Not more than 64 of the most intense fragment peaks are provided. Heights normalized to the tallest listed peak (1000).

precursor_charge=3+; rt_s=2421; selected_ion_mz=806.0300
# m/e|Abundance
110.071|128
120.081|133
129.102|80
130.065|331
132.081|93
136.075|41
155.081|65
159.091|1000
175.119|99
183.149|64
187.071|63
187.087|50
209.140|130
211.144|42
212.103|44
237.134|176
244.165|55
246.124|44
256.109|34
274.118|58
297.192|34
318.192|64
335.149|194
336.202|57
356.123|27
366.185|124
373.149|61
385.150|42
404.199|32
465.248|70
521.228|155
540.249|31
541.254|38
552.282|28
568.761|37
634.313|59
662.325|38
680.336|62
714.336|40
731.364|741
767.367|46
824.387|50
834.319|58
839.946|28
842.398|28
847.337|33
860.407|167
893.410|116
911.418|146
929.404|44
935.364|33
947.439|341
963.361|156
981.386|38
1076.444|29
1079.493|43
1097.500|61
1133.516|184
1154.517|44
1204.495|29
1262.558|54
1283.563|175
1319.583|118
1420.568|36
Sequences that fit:
1) HVVESQSGSWGEWSEPLWC(+57.02)R [firm, 99%]
Elemental formula: C107H150N30O33S
Precursor mass error: -0.9 ppm
Backbone bonds with an ion: 18 of 19
Species: Homo sapiens
Observed mass: 2415.068 Da
Peak labels: 175.119 = y1, 335.149 = y2, 521.228 = y3, 634.313 = y4, 731.364 = y5, 366.185 = y5^2, 860.407 = y6, 947.439 = y7, 1133.516 = y8, 1262.558 = y9, 1319.583 = y10, 237.134 = b2, 336.202 = b3, 465.248 = b4, 552.282 = b5, 680.336 = b6, 767.367 = b7, 824.387 = b8, 911.418 = b9, 1097.500 = b10, 1154.517 = b11, 1283.563 = b12, 714.336 = y5-17, 842.398 = y6-18, 318.192 = b3-18, 662.325 = b6-18, 893.410 = b9-18, 1079.493 = b10-18, 540.249 = b10-18^2, 568.761 = b11-18^2, 209.140 = a2, 183.149 = internal PL-28, 187.071 = internal GE, 211.144 = internal PL, 246.124 = internal SW-28, 256.109 = internal SW-18, 274.118 = internal SW, 373.149 = internal WGE, 110.071 = immonium H, 159.091 = immonium W

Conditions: Biological source: Homo sapiens. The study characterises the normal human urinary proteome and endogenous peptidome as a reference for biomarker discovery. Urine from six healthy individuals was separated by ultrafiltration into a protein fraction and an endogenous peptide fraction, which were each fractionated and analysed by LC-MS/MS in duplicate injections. Experimental condition: material: urine; clinical group: healthy; extract: protein fraction (ultrafiltration retentate, digested); fraction: fraction 7-9; method: LC-MS/MS, Q Exactive. Fragmentation technique: HCD.